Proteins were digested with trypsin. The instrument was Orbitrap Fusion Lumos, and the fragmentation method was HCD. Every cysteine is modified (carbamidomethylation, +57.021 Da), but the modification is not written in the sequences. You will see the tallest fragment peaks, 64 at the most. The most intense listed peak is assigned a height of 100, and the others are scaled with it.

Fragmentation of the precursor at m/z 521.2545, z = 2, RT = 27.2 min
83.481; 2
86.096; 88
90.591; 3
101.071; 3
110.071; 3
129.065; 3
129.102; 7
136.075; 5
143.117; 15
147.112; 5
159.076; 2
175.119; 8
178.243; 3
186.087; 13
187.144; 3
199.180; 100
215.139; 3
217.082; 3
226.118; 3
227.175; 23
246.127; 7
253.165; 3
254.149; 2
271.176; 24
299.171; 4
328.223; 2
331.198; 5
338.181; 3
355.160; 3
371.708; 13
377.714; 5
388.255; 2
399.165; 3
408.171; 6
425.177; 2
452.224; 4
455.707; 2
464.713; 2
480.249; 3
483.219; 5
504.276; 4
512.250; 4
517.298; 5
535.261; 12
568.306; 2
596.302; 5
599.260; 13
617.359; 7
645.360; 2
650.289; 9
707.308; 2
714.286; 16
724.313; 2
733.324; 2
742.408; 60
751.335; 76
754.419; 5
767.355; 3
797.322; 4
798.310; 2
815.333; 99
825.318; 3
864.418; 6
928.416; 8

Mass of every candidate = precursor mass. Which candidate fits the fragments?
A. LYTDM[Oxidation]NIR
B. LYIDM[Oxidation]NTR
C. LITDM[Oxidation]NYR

C: LITDM[Oxidation]NYR.

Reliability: 99%
Peak annotations:
199.180 a2
815.333 y6
86.096 imm. L/I
751.335 y6-CH4SO
227.175 b2
714.286 y5
599.260 y4
535.261 y4-CH4SO
650.289 y5-CH4SO
928.416 y7
175.119 y1
864.418 y7-CH4SO
408.171 y6^2+
136.075 imm. Y
452.224 y3
797.322 y6-H2O
512.250 precursor-H2O^2+
215.139 IT internal
217.082 TD internal
187.144 IT-CO internal
338.181 y2
399.165 y6-H2O^2+
798.310 y6-NH3
464.713 y7^2+
455.707 y7-H2O^2+
328.223 b3
Another precursor seems to contribute: GAGIPQEQLK, charge 2, m/z 520.79; its peaks: b2 129.065, y1 147.112, b3 186.087, b4 299.171, y3 388.255, y4 517.298, y5 645.360, y6 742.408